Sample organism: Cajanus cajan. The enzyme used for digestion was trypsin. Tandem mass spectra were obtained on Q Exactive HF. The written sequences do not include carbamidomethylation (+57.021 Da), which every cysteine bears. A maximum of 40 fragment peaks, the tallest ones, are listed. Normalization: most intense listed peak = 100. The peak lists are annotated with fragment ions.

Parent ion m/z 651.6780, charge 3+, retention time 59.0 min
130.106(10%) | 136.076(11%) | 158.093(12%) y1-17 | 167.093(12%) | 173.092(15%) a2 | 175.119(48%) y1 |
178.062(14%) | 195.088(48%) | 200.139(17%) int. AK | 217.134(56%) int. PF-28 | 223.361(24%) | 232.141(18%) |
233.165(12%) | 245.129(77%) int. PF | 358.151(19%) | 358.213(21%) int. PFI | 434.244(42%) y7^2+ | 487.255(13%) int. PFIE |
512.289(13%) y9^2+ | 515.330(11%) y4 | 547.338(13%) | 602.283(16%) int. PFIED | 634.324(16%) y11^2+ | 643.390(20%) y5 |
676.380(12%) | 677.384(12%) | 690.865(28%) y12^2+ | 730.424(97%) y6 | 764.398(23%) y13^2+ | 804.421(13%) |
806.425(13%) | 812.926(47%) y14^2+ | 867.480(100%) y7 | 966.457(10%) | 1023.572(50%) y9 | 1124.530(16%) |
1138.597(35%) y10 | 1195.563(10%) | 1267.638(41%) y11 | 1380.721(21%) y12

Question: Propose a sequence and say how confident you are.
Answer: EAKPFIEDGVHSQNLIR, firm, 99%

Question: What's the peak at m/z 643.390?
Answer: m/z 643.390 is assigned as y5, that is, the last 5 residues (QNLIR), charge 1+.

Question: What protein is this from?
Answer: T-complex protein 1 subunit eta (KK1_005783, A0A151U1K0), residues 105 to 121.

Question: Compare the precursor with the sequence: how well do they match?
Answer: We calculate m/z 651.6778, so the error is +0.3 ppm.